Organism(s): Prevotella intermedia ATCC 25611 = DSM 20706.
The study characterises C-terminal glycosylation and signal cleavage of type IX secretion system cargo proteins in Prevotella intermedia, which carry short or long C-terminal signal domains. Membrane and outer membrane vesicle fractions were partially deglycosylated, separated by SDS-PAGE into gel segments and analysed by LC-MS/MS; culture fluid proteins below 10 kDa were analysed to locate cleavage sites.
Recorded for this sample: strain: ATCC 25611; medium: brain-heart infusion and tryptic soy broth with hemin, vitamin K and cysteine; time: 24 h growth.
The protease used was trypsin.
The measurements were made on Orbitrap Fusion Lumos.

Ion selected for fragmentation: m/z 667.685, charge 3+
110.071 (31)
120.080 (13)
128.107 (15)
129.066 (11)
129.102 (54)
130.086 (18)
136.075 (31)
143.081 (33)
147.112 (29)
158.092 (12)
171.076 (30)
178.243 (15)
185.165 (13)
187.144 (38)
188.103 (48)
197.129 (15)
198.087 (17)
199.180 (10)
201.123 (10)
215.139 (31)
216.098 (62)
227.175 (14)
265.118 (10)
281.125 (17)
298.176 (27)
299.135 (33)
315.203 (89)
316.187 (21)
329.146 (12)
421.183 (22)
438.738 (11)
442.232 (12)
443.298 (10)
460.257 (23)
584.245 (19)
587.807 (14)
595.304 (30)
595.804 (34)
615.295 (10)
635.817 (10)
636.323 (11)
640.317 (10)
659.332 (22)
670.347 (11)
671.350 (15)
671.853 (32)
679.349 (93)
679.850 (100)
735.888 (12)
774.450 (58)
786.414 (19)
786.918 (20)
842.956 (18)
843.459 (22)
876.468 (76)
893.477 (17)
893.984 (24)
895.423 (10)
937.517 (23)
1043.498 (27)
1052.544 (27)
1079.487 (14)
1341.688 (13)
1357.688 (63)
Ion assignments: -
Match: not identified